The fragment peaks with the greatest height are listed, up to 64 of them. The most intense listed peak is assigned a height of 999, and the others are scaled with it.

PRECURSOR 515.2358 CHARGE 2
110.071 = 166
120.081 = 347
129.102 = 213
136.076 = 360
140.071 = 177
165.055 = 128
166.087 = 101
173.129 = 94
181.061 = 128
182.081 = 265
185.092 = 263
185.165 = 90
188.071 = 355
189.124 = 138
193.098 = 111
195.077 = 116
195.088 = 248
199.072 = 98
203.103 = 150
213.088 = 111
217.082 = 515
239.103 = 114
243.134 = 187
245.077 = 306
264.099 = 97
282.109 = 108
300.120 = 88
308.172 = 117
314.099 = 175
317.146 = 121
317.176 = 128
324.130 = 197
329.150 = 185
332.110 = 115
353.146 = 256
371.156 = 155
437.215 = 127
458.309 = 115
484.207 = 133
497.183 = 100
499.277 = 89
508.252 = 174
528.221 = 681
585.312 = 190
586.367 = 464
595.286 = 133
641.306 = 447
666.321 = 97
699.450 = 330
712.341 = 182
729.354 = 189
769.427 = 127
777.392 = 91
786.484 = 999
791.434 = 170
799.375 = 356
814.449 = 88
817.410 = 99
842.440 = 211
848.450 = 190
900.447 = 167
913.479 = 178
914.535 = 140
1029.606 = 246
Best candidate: ETSALGHEW - confident, 99%
Modifications: none
Elemental formula: C45H64N12O16
Theoretical neutral mass: 1028.4563 Da
Precursor mass error: +0.7 ppm
Matched intensity: 18%
Bonds covered: 4 of 8
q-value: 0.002
From protein: Pericentrin (PCNT, O95613)
Organism: Homo sapiens
Neutral mass: 1028.457 Da
Order not shown by the fragments: E1-T2, G6-W9
Assigned peaks: 110.07 [imm(H)], 203.10 [a(2)+], 213.09 [b(2)-H2O+], 300.12 [b(3)-H2O+], 371.16 [b(4)-H2O+], 528.22 [y(4)+], 641.31 [y(5)+], 712.34 [y(6)+], 799.38 [y(7)+]
Likely also present: DESIQRIAV (2+, m/z 515.78): 189.12 [y(2)+], 245.08 [b(2)+], 332.11 [b(3)+], 458.31 [y(4)+], 586.37 [y(5)+], 699.45 [y(6)+], 729.35 [b(6)+], 786.48 [y(7)+], 842.44 [b(7)+], 913.48 [b(8)+]

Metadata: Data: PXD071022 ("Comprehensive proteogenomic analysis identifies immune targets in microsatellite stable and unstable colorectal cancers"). Biological source: Homo sapiens. Experimental condition: material: primary tumor tissue (large intestine); clinical group: colorectal adenocarcinoma; extract: HLA class I peptides (W6/32 immunoprecipitation). Note that the peptides were measured with no protease digestion. What were the spectra measured on? Orbitrap Ascend.